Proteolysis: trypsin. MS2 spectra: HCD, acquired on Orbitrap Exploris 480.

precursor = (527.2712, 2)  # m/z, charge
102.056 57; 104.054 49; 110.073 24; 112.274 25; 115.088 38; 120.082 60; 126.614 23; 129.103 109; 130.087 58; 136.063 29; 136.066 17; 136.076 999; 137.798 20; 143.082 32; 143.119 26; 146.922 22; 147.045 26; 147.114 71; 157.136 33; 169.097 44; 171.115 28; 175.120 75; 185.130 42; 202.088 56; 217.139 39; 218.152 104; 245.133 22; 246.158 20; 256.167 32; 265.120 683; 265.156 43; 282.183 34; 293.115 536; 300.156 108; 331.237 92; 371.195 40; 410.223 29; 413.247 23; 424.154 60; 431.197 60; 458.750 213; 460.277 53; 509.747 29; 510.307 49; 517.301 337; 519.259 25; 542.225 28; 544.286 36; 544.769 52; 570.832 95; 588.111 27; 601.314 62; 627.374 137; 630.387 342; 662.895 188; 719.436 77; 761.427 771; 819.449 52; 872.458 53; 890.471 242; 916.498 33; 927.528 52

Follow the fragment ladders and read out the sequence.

Converting the precursor at m/z 527.2712 (2+) to neutral mass gives 1052.528 Da.

y-ion series, C-terminus onward, starting at 19.018 (water plus a proton):
y1 147.114: +128.096 = K
y2 218.152: +71.038 = A
y3 331.237: +113.085 = L/I
y4 460.277: +129.040 = E
y5 517.301: +57.024 = G
y6 630.387: +113.086 = L/I
y7 761.427: +131.040 = M
y8 890.471: +129.044 = E
Subtract the last y ion from the whole peptide (MH+): 163.06 = Y

b ions: N-terminus first, starting mass one proton (1.007):
b2 293.115: +292.108 = possibly E + Y (order not shown)
b3 424.154: +131.039 = M

The matching sequence is YEMLGELAK, which has a calculated mass of 1052.521 Da. Caveat: nothing in these steps tells L from I.

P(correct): 99%
Fragment annotation: Y immonium = 136.076 | y7 = 761.427 | a2 = 265.120 | b2 = 293.115 | y6 = 630.387 | y5 = 517.301 | y8 = 890.471 | y1-H2O = 129.103 | int LGE = 300.156 | y2 = 218.152 | y3 = 331.237 | y1 = 147.114 | b3 = 424.154 | int EMLG = 431.197 | y1-NH3 = 130.087 | E immonium = 102.056 | y8-H2O = 872.458 | y4 = 460.277 | M immonium = 104.054 | int LA = 185.130 | int GELA = 371.195 | int ML-CO = 217.139 | int LA-CO = 157.136 | int LG = 171.115 | int LG-CO = 143.119 | int ML = 245.133